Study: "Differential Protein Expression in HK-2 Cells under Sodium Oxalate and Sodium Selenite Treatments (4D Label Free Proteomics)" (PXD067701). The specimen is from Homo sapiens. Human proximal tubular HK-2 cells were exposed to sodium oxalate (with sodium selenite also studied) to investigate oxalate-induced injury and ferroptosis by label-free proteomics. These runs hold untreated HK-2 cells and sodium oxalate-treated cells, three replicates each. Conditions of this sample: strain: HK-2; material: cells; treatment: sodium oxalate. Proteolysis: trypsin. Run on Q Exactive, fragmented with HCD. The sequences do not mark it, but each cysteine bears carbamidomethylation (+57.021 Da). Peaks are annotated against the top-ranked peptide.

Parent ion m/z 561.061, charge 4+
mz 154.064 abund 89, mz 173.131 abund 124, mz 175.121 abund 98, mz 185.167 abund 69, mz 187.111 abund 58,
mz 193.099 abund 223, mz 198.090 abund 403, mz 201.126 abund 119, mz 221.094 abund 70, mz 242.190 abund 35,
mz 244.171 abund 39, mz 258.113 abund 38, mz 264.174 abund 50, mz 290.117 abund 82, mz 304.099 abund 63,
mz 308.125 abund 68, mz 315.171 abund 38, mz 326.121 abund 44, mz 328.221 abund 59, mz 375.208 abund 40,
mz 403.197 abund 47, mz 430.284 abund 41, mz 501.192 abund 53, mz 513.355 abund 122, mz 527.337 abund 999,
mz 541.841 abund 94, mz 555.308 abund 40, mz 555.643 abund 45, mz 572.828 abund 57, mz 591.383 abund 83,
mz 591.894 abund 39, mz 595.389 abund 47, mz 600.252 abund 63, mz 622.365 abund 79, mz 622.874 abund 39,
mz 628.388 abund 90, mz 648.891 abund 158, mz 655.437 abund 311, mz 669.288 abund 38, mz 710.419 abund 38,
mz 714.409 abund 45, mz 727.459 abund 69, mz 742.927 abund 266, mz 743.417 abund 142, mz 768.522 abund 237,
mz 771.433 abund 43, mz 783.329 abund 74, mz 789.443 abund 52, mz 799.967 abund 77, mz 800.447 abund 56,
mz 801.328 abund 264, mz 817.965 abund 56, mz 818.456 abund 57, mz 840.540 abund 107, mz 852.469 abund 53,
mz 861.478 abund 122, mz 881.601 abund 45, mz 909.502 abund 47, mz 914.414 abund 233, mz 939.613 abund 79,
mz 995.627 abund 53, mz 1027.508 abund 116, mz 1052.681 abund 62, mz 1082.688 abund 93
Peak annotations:
193.099,a2
221.094,b2
244.171,y2
290.117,b3-H2O
308.125,b3
403.197,b4-H2O
513.355,y4
595.389,y10++
628.388,y5
710.419,y6-NH3
727.459,y6
789.443,y14++
817.965,y15++
840.540,y7
852.469,y16-H2O++
861.478,y16++
939.613,y8
1052.681,y9
Call: GYSLVSGGTDN[+0.9840]HLVLVDLRPK (prob. 90%)
Calculated monoisotopic mass: 2240.1801 Da
Backbone bonds with an ion: 13 of 20
Source protein: Serine hydroxymethyltransferase, mitochondrial (SHMT2, P34897)
Protein positions: 369-389
Protein's organism: Homo sapiens
Neutral mass: 2240.215 Da